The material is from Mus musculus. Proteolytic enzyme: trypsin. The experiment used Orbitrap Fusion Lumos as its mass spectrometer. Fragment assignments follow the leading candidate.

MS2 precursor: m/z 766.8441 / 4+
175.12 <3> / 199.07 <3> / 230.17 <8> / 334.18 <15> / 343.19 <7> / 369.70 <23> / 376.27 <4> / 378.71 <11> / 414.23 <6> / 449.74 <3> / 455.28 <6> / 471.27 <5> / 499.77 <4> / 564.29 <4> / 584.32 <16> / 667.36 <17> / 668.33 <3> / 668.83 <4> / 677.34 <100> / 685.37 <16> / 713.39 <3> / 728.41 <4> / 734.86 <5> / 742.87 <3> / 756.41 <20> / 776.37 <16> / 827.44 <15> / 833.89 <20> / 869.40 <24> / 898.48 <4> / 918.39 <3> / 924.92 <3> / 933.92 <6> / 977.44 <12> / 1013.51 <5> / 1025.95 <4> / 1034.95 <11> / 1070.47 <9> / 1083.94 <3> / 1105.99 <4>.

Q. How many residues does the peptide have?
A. Residues: 27.

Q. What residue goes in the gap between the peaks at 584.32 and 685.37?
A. The residue matching the gap of 101.05 is threonine (T), residue mass 101.05.

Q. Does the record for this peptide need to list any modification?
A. Yes, the peptide bears a TMT 6/10/11-plex tag on the N-terminus and phosphorylation on T14.

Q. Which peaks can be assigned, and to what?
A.
175.12: y1
471.27: y5
713.39: y7
499.77: y9++
564.29: y10++
677.34: y12++
734.86: y13++
918.39: y16++
1083.94: y19++
455.28: b3
584.32: b4
685.37: b5
756.41: b6
827.44: b7
898.48: b8
1013.51: b9
668.33: y12-H2O++
668.83: y12-NH3++
776.37: y14-H3PO4++
833.89: y15-H3PO4++
869.40: y16-H3PO4++
933.92: y17-H3PO4++
977.44: y18-H3PO4++
1034.95: y19-H3PO4++
1070.47: y20-H3PO4++
1105.99: y21-H3PO4++
667.36: b5-H2O
728.41: a6
230.17: whole tag

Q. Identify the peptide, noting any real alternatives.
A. [+229.1629]-GPAETAAADSEADT[+79.9663]DPEEERIEAGPAR
Reliability: 99%

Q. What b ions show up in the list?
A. b3, b4, b5, b6, b7, b8 and b9.

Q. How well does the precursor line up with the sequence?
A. From the calculated m/z, 766.8450, an error of -1.2 ppm follows.